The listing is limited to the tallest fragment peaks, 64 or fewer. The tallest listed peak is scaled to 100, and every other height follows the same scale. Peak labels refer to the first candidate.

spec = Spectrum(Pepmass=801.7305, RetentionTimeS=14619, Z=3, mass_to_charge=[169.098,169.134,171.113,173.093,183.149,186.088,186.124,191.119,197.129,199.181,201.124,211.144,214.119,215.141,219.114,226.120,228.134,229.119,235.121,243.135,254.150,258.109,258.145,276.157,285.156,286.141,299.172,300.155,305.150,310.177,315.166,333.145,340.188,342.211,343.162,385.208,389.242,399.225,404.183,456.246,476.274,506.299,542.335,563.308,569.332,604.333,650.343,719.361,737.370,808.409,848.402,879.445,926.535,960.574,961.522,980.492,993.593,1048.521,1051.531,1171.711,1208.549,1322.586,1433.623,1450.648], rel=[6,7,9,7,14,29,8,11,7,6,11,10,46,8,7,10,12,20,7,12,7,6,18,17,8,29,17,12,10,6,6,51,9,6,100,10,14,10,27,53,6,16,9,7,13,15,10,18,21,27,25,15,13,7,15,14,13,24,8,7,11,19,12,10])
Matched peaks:
276.157 y2
389.242 y3
604.333 y5
719.361 y6
848.402 y7
1048.521 y9
1208.549 y10
1322.586 y11
1450.648 y12
214.119 b2
343.162 b3
456.246 b4
569.332 b5
258.145 y2-H2O
1433.623 y12-NH3
186.124 a2
315.166 a3
171.113 int. LG
201.124 int. SL
215.141 int. EL-CO
228.134 int. VQ
229.119 int. VE
243.135 int. EL
286.141 int. LGD
385.208 int. GDIV
399.225 int. LLGD
Candidate: [Carbamyl]-AVELLGDIVQNC[Carbamidomethyl]SLEDSQIEK
Reliability: very strong
Modified residues: carbamylation on the N-terminus and carbamidomethylation on C12
Theoretical neutral mass: 2402.1635 Da
From protein: Cytochrome b-c1 complex subunit 1, mitochondrial (UQCRC1, P31930)
Residues: 143-163
Taxon: Homo sapiens
Precursor neutral mass: 2402.170 Da
Order not shown by the fragments: A1-V2, G6-V9, S13-L14, S17-Q18, E20-K21

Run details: Species of origin: Homo sapiens. Experimental condition: material: cell line; strain: CAOV3. The protease here was trypsin. Fragmentation = HCD.